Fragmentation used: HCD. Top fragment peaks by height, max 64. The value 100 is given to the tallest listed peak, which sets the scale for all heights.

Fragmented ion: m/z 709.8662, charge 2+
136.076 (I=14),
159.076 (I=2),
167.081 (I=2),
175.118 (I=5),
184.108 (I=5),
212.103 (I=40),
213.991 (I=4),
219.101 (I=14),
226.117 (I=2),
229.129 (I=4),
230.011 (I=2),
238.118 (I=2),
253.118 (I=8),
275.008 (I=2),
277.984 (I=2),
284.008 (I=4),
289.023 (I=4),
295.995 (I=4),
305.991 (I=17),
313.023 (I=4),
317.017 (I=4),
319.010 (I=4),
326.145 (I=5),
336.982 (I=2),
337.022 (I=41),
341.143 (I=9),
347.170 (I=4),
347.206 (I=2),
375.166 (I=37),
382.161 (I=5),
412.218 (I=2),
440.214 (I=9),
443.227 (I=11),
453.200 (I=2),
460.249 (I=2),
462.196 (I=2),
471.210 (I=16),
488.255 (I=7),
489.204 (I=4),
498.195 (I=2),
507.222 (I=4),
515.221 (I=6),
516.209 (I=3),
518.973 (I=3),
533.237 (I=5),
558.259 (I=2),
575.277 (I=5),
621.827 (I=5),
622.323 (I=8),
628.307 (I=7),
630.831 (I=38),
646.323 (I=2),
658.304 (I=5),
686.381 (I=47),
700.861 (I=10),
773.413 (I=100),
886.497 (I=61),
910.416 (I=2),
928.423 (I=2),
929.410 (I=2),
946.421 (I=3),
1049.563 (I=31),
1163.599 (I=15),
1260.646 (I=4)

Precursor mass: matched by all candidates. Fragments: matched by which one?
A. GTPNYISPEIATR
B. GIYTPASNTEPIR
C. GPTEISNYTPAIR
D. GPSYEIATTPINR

Option A: GTPNYISPEIATR.

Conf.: secure
Peak labels:
175.12	y1
347.21	y3
686.38	y6
773.41	y7
886.50	y8
1049.56	y9
1163.60	y10
1260.65	y11
630.83	y11++
159.08	b2
533.24	b5
646.32	b6
621.83	y11-H2O++
622.32	y11-NH3++
238.12	b3-H2O
515.22	b5-H2O
516.21	b5-NH3
628.31	b6-H2O
700.86	prec-H2O++
184.11	PN-CO internal
212.10	PN internal
375.17	PNY internal
575.28	PNYIS internal
136.08	Imm-Y